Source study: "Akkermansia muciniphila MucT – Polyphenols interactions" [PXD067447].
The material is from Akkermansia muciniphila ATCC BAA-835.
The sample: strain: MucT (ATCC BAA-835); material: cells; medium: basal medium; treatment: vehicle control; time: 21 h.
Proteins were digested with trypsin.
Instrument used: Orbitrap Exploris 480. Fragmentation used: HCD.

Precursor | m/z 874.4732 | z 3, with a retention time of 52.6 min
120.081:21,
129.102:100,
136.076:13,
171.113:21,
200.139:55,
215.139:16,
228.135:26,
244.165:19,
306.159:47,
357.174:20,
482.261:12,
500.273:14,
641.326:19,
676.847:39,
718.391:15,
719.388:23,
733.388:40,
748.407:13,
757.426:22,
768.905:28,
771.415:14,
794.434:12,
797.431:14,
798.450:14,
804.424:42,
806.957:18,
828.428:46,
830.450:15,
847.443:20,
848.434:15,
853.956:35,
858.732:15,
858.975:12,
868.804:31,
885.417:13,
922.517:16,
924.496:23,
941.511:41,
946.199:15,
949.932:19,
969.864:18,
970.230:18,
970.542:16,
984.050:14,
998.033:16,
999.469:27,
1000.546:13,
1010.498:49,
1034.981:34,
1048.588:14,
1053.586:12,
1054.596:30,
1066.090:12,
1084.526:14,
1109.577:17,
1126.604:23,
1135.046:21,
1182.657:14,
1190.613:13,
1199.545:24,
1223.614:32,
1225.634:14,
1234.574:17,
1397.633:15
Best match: ELKEKFPDAVLKNVYEILADMR
Match confidence: 90%
Alternative assignments: -
Calculated mass: 2620.3935 Da
Precursor error: +1.6 ppm
Matched intensity: 23%
Cleavages seen: 7 of 21
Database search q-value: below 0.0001
Species: Akkermansia muciniphila
Labelled peaks: 120.081: Imm-F | 136.076: Imm-Y | 215.139: a(2) | 306.159: y(2) | 482.261: b(4)-H2O | 500.273: b(4) | 718.391: y(6) | 748.407: b(13)-NH3^2 | 757.426: b(6)-H2O | 847.443: y(7) | 868.804: precursor-NH3^3 | 1000.546: b(17)-NH3^2 | 1010.498: y(8) | 1109.577: y(9) | 1223.614: y(10)